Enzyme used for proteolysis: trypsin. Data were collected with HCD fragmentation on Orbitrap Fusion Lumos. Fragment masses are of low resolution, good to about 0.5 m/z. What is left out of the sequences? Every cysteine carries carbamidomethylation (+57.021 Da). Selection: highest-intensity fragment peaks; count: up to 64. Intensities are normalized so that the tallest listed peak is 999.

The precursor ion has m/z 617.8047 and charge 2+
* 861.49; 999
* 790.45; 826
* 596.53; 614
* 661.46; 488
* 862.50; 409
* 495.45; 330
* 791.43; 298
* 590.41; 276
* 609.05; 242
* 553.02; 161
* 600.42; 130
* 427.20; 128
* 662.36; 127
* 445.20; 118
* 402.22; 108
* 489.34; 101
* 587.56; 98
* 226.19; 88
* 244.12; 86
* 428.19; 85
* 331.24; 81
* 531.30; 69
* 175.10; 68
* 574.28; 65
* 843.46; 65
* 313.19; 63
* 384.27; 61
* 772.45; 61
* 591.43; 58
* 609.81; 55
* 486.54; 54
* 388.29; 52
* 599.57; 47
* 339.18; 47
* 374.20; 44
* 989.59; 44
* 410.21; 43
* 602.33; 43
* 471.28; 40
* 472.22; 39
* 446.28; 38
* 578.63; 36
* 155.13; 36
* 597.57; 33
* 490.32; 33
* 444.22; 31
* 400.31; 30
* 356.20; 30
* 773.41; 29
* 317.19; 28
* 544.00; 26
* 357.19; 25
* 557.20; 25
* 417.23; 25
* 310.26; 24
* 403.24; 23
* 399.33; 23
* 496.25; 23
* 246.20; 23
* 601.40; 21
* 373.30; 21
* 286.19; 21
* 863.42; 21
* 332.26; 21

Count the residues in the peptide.
Its length is 12 residues.

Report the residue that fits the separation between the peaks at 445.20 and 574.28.
Gap of 129.08 observed, consistent with residue mass 129.04 for glutamate (E).

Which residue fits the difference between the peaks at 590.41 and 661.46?
Gap of 71.05 observed, consistent with residue mass 71.04 for alanine (A).

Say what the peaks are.
175.10 y1, 317.19 y3, 331.24 y7^2+, 356.20 b3-H2O, 374.20 b3, 388.29 y4, 417.23 a4, 427.20 b4-H2O, 445.20 b4, 446.28 b4 iso1, 471.28 y5-H2O, 489.34 y5, 490.32 y5 iso1, 495.45 y10^2+ or b10^2+, 553.02 y11^2+, 557.20 b5-NH3, 574.28 b5, 590.41 y6, 591.43 y6 iso1, 609.05 prec-H2O^2+, 661.46 y7, 662.36 y7 iso1, 772.45 y8-H2O, 790.45 y8, 791.43 y8 iso1, 843.46 y9-H2O, 861.49 y9, 862.50 y9 iso1

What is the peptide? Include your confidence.
[Carbamyl]-SDKAEATTAAAR
Confidence in the match: probable
Other candidates: nothing close

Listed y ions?
y1, y3, y4, y5, y6, y7, y8, y9 and y11.

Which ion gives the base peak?
m/z 861.49, ion y9, the last 9 residues (AEATTAAAR), charge 1+.

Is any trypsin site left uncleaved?
1 missed: after K3.